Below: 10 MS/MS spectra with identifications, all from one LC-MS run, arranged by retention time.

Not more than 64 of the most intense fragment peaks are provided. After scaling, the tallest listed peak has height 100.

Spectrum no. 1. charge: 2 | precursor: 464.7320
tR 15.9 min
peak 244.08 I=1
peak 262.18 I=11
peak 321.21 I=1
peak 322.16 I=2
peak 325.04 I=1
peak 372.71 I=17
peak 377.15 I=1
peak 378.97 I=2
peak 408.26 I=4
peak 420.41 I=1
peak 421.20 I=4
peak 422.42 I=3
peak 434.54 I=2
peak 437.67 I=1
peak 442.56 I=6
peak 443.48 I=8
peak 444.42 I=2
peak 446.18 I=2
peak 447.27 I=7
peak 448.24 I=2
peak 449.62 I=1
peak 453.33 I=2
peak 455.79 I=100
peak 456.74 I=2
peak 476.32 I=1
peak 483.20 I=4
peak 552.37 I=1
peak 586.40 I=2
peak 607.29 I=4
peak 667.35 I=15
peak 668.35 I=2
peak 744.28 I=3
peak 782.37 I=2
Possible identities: {"LAHMVDDK": 0.99}
Labelled peaks: 262.18 y2 | 322.16 b3 | 372.71 y6^2 | 377.15 y3 | 408.26 y7^2 | 453.33 b4 | 455.79 precursor-H2O^2 | 607.29 y5 | 667.35 b6 | 668.35 b6+i | 744.28 y6 | 782.37 b7

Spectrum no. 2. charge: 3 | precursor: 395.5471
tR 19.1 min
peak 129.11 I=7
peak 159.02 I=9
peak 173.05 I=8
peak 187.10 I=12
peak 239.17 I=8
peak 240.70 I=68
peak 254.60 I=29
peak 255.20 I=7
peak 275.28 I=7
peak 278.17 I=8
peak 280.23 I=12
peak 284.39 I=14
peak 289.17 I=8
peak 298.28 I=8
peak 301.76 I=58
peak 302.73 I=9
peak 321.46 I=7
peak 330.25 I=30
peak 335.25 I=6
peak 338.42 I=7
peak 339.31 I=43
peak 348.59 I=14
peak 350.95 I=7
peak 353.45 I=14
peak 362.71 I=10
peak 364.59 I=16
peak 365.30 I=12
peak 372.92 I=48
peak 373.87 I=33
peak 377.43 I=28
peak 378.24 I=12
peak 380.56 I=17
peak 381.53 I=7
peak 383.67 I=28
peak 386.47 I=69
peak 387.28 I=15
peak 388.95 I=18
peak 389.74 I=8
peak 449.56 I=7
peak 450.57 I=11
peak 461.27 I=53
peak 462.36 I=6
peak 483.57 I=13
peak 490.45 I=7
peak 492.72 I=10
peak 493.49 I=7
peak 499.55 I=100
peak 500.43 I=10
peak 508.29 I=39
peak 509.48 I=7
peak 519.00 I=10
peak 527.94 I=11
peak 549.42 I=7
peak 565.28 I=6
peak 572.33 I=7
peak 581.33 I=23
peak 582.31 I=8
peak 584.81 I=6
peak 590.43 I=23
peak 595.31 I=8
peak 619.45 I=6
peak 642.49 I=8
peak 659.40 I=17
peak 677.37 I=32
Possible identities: {"SLHAVSESNIK": 0.99}
Labelled peaks: 129.11 y1-H2O | 173.05 a2 | 254.60 b5^2 | 289.17 b6-H2O^2 | 298.28 b6^2 | 339.31 y6^2 | 362.71 b7^2 | 388.95 y7^2 | 461.27 y4 | 462.36 y4+i | 492.72 y9^2 | 508.29 b5 | 509.48 b5+i | 549.42 y10^2 | 572.33 y5-H2O | 590.43 y5 | 595.31 b6 | 677.37 y6

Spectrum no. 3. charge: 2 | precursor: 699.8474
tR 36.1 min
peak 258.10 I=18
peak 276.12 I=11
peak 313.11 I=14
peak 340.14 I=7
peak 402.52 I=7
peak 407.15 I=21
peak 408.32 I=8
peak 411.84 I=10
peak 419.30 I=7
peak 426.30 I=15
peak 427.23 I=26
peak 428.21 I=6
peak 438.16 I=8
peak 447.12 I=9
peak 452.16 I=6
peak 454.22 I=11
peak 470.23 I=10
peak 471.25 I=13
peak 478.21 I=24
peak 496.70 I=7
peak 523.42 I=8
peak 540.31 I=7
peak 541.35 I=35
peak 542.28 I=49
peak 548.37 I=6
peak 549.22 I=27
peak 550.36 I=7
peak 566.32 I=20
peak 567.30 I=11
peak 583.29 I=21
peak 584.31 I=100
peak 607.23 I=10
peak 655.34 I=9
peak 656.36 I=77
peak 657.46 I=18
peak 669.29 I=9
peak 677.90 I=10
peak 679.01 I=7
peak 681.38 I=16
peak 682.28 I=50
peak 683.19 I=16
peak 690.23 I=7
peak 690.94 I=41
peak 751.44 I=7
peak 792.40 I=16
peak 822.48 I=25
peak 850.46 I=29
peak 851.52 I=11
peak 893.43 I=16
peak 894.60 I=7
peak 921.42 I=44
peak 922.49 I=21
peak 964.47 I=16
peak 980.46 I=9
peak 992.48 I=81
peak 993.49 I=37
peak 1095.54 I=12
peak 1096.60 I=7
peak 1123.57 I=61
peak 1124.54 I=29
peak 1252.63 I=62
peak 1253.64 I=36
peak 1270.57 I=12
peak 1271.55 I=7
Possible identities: {"VYRGMGSVAAMEK": 0.99}
Labelled peaks: 258.10 y2-H2O | 276.12 y2 | 407.15 y3 | 408.32 y3+i | 419.30 b3 | 478.21 y4 | 496.70 b10^2 | 549.22 y5 | 550.36 y5+i | 607.23 b5 | 690.94 precursor-H2O^2 | 751.44 b7 | 792.40 y8 | 850.46 b8 | 851.52 b8+i | 893.43 a9 | 921.42 b9 | 922.49 b9+i | 964.47 a10 | 980.46 y10 | 992.48 b10 | 993.49 b10+i | 1095.54 a11 | 1123.57 b11 | 1124.54 b11+i | 1252.63 b12 | 1253.64 b12+i

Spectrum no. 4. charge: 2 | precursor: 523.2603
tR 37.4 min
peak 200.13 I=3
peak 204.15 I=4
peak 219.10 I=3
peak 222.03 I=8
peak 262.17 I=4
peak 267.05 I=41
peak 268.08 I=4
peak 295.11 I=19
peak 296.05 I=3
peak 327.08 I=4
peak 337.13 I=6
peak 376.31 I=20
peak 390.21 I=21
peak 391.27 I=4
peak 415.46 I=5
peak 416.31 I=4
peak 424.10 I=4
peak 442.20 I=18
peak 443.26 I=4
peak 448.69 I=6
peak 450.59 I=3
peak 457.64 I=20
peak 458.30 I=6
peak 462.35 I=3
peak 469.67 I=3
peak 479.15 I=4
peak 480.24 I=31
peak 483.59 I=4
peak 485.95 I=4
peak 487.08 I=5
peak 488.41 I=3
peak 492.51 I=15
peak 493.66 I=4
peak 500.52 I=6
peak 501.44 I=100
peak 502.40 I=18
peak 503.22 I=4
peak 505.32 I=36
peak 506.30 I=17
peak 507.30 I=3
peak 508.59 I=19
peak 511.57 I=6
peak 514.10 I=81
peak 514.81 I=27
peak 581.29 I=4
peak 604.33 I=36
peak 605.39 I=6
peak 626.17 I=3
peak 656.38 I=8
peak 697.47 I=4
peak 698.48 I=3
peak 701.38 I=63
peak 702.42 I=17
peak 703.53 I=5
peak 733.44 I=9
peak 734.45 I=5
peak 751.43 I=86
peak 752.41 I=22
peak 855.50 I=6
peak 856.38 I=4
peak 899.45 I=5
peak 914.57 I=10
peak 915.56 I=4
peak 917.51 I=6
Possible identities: {"MYFVDRSK": 0.99}
Labelled peaks: 267.05 a2 | 295.11 b2 | 376.31 y6^2 | 390.21 y3 | 391.27 y3+i | 424.10 b3-H2O | 442.20 b3 | 443.26 b3+i | 457.64 y7^2 | 505.32 y4 | 506.30 y4+i | 514.10 precursor-H2O^2 | 604.33 y5 | 605.39 y5+i | 656.38 b5 | 733.44 y6-H2O | 751.43 y6 | 752.41 y6+i | 899.45 b7 | 914.57 y7 | 915.56 y7+i

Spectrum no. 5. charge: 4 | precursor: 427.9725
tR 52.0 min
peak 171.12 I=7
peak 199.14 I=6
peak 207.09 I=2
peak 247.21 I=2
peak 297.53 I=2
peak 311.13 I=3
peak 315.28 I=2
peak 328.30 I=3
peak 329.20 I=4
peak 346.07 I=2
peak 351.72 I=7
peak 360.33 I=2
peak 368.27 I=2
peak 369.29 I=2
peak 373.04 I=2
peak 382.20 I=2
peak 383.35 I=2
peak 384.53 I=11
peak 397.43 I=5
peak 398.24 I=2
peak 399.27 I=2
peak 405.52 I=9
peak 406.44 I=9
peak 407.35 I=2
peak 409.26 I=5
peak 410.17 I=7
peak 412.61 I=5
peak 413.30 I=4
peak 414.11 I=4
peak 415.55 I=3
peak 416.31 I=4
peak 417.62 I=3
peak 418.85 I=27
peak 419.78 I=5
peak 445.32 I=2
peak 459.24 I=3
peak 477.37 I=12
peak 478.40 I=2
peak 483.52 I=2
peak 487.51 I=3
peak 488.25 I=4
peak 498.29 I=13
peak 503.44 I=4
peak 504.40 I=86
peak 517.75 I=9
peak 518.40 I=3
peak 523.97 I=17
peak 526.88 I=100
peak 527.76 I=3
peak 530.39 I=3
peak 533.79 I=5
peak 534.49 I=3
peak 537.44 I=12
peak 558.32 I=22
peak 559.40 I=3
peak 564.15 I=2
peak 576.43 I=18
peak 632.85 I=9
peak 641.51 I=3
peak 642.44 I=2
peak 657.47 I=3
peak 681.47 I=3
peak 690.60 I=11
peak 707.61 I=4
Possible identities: {"VVMDLVVNHTSTEHK": 0.99}
Labelled peaks: 171.12 a2 | 199.14 b2 | 384.53 y10^3 | 413.30 y3 | 445.32 b4 | 477.37 y8^2 | 504.40 b9^2 or y13^3 | 517.75 y9-H2O^2 | 526.88 y9^2 | 537.44 y14^3 | 558.32 b5 | 559.40 b5+i | 576.43 y10^2 | 632.85 y11^2 | 657.47 b6 | 690.60 y12^2

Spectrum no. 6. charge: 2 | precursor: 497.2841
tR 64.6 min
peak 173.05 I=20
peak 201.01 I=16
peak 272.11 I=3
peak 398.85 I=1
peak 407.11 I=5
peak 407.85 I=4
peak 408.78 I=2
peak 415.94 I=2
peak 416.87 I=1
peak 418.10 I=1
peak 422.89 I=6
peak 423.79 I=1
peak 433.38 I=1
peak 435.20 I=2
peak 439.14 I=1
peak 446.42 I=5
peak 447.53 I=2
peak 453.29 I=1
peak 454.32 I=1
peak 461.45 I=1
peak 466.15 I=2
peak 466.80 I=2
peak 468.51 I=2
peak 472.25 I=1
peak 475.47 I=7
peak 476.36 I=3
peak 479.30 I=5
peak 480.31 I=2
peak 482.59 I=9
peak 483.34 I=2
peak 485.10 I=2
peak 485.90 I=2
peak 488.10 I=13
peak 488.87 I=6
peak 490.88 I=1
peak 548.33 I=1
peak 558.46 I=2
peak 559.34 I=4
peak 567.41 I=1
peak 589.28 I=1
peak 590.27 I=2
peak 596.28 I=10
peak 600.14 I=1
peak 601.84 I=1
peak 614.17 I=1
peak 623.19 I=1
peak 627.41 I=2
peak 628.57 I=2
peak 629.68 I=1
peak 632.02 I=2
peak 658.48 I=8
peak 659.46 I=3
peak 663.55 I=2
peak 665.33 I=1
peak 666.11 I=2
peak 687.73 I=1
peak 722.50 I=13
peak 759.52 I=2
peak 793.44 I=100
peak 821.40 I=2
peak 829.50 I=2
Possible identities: {"TVAYIDAIK": 0.99}
Labelled peaks: 173.05 a2 | 201.01 b2 | 272.11 b3 | 446.42 y4 | 488.10 precursor-H2O^2 | 559.34 y5 | 722.50 y6 | 793.44 y7

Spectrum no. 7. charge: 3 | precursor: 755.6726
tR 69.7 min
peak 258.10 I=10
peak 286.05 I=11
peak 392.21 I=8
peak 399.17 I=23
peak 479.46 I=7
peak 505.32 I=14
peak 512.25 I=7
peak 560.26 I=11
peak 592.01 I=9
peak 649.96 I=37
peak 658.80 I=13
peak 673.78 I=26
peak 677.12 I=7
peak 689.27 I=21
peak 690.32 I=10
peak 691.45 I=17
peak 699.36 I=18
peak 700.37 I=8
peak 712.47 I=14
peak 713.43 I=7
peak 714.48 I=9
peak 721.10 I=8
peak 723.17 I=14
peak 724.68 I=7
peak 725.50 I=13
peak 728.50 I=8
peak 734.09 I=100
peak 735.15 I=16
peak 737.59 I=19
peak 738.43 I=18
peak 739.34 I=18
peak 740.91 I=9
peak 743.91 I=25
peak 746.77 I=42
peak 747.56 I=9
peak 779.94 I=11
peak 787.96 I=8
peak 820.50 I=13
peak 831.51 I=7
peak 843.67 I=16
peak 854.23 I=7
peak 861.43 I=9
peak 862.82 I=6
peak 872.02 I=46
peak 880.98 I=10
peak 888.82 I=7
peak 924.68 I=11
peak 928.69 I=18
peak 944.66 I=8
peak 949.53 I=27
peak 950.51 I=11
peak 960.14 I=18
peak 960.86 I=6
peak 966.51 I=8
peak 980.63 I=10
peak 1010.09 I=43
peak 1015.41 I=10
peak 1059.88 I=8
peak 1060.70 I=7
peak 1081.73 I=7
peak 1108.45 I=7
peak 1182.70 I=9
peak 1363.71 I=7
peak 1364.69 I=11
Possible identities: {"VEYLGEEEPEDGGTAEAAAEAK": 0.90}
Labelled peaks: 392.21 b3 | 479.46 y11-H2O^2 | 505.32 b4 | 560.26 y6 | 649.96 y14-H2O^2 | 658.80 y14^2 | 691.45 b6 | 714.48 y15-H2O^2 | 787.96 y16^2 | 820.50 b7 | 861.43 y9 | 872.02 y18-H2O^2 | 880.98 y18^2 | 888.82 b17^2 | 924.68 b18^2 | 928.69 y19-H2O^2 | 949.53 b8 | 950.51 b8+i | 960.14 b19^2 | 1010.09 y20-H2O^2

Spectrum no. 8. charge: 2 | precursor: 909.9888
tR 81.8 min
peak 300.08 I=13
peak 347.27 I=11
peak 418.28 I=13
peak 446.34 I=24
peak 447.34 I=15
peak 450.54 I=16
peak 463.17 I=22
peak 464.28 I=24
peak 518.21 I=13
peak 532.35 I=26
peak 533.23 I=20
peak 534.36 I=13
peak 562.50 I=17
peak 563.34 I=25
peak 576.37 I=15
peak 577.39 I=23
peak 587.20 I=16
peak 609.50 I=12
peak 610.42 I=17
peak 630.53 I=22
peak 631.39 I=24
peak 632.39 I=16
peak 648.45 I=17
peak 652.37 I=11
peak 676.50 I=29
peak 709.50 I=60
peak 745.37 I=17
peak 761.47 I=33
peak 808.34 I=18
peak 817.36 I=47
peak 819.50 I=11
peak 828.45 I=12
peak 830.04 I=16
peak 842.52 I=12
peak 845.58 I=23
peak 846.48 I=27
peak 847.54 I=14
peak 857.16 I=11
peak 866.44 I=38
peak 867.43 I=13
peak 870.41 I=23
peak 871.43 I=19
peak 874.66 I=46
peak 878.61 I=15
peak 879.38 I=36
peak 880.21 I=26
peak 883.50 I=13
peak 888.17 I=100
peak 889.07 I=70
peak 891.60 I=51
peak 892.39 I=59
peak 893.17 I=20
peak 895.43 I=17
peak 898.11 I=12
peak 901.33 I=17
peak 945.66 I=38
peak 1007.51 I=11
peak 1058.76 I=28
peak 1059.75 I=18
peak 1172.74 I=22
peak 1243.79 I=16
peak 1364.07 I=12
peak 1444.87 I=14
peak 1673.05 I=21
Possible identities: {"GENRYLLVINASNIDK": 0.98}
Labelled peaks: 576.37 y5 | 761.47 y7 | 817.36 y14^2 | 828.45 b7-H2O | 846.48 b7 | 847.54 b7+i | 874.66 y8 | 901.33 precursor-H2O^2 | 945.66 b8 | 1058.76 b9 | 1059.75 b9+i | 1172.74 b10 | 1243.79 b11 | 1444.87 b13 | 1673.05 b15

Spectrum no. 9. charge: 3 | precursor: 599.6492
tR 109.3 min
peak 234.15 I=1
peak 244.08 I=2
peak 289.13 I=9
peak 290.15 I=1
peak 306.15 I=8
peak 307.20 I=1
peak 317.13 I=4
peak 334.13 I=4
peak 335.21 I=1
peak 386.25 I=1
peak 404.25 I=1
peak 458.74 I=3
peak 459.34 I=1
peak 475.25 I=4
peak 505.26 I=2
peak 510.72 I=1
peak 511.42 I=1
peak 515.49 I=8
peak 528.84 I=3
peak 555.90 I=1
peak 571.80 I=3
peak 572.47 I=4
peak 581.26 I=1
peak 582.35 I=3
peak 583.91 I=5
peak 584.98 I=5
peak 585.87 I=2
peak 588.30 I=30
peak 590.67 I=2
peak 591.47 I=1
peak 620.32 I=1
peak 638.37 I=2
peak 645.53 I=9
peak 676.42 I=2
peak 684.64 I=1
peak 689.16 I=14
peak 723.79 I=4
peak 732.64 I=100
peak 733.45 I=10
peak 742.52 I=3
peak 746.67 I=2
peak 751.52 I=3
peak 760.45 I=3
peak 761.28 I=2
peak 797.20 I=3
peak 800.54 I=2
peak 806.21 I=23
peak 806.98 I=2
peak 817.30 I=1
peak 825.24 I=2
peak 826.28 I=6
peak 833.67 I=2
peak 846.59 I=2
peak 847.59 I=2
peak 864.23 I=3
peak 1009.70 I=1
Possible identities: {"WFSSFILRDGLGEAAK": 0.99}
Labelled peaks: 289.13 y3 | 306.15 a2 | 334.13 b2 | 458.74 y9^2 | 475.25 y5 | 515.49 y10^2 | 571.80 y11^2 | 588.30 y6 | 645.53 y12^2 | 689.16 y13^2 | 732.64 y14^2 | 760.45 y8 | 761.28 y8+i | 806.21 y15^2

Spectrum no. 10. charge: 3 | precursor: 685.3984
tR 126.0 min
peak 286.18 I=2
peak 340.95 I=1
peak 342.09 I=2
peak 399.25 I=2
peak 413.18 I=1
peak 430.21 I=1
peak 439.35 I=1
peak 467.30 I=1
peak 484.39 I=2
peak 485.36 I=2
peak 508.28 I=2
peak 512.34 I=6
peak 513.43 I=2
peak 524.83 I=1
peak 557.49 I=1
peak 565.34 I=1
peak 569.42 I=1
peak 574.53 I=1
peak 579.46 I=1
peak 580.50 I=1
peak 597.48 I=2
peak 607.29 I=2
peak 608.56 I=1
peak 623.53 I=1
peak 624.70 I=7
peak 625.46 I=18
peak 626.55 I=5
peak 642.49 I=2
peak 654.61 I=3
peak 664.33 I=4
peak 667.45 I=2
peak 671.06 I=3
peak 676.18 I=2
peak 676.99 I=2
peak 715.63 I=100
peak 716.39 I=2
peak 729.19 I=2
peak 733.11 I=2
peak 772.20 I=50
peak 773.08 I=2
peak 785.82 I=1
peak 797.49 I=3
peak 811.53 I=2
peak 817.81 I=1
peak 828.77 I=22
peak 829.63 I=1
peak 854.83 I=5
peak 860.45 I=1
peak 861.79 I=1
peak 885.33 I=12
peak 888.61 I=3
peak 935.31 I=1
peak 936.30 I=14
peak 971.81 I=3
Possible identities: {"ADVLLLGPQVRYMLPQLK": 0.90}
Labelled peaks: 286.18 b3 | 399.25 b4 | 512.34 b5 | 513.43 b5+i | 625.46 b6 | 626.55 b6+i | 715.63 y12^2 | 772.20 y13^2 | 828.77 y14^2 | 885.33 y15^2

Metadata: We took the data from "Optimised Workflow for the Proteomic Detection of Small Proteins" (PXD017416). Species of origin: Bacillus subtilis subsp. subtilis str. 168. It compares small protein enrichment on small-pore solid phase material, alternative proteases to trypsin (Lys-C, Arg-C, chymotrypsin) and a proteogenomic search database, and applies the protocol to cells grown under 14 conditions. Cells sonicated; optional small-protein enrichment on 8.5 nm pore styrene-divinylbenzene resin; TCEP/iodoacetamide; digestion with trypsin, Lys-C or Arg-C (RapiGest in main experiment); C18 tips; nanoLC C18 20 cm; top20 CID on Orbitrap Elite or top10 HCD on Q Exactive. The sample: strain: 168 trp+; material: cells; extract: Lys-C digest; method: LTQ Orbitrap Elite, CID. Proteins were cut into peptides with trypsin. The data were collected using CID fragmentation. Expect fragment mass errors of up to 0.5 m/z.